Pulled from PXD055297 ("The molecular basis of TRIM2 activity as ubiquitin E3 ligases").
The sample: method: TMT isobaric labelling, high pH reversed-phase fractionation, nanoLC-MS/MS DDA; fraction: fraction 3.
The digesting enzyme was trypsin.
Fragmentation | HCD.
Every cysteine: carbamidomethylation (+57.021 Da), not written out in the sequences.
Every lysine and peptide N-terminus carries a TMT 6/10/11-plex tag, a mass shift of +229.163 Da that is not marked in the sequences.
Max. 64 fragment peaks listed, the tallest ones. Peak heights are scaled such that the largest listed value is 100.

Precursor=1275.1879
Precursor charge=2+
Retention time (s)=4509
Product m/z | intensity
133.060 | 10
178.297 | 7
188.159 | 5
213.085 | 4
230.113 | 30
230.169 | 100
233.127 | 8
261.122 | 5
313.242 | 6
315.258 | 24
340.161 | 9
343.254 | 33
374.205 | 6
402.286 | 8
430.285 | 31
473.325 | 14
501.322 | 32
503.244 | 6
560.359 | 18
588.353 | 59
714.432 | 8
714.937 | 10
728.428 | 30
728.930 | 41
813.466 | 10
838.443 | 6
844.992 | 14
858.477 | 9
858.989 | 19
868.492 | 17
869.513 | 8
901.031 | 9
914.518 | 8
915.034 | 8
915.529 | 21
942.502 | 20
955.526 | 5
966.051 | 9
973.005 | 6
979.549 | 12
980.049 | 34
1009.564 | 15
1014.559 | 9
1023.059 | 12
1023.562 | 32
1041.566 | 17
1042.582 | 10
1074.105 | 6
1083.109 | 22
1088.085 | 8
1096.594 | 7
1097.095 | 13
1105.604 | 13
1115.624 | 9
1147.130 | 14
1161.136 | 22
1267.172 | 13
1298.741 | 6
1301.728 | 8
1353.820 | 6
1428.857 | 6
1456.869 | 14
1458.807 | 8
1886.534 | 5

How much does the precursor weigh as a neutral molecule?
The m/z less the proton mass (1.00728), all multiplied by 2, is 2548.361 Da.

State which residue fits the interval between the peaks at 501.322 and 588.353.
The distance between the peaks is 87.031, which fits the residue mass of serine (S), 87.032.

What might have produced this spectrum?
LSASPQEVGKPYLESFQPN (99%)

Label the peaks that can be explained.
133.060: y1 | 213.085: y2-NH3 | 230.113: y2 | 230.169: whole tag | 233.127: int PY-CO | 261.122: int PY | 315.258: a1 | 340.161: y3-H2O | 343.254: b1 | 374.205: int PYL | 402.286: a2 | 430.285: b2 | 473.325: a3 | 501.322: b3 | 503.244: int PYLE | 560.359: a4 | 588.353: b4 | 728.428: b10^2 | 728.930: b10^2+i | 813.466: b6 | 858.477: b12^2 | 915.034: b13^2 | 942.502: b7 | 973.005: y15-NH3^2 | 979.549: b14^2 | 1014.559: b15-NH3^2 | 1023.059: b15^2 | 1023.562: b8-H2O | 1041.566: b8 | 1088.085: b16-NH3^2 | 1096.594: b16^2 | 1097.095: b16^2+i